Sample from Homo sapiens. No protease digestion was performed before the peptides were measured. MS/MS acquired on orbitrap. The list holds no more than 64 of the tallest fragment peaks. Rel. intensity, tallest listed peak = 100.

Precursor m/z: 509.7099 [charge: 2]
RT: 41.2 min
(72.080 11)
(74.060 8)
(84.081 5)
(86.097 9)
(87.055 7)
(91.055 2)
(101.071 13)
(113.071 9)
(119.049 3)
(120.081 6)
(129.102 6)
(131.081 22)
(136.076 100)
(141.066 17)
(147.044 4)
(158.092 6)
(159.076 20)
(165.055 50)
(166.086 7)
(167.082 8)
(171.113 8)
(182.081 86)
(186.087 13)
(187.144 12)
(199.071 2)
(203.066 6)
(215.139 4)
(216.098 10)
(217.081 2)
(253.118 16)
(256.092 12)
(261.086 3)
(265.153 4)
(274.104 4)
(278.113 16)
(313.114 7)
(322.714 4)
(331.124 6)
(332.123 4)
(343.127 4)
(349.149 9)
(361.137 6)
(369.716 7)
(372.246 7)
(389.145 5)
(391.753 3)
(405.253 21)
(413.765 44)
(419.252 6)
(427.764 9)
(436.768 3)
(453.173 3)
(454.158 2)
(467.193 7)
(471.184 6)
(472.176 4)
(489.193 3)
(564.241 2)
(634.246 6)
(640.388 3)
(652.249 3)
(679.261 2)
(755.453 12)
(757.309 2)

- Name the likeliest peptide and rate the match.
  GTDSQYNAY
Match probability: 99%

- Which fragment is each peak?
  182.08 y1; 253.12 y2; 159.08 b2; 274.10 b3; 361.14 b4; 489.19 b5; 652.25 b6; 349.15 y3-H2O; 141.07 b2-H2O; 256.09 b3-H2O; 343.13 b4-H2O; 471.18 b5-H2O; 634.25 b6-H2O; 131.08 a2; 158.09 internal NA-CO; 186.09 internal NA; 199.07 internal TD-H2O; 203.07 internal DS; 216.10 internal SQ; 217.08 internal TD; 278.11 internal YN; 313.11 internal DSQ-H2O; 331.12 internal DSQ; 74.06 imm(T); 87.06 imm(N); 101.07 imm(Q); 136.08 imm(Y)

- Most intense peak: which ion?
  m/z 136.076 is assigned as imm(Y), that is, the immonium ion of tyrosine.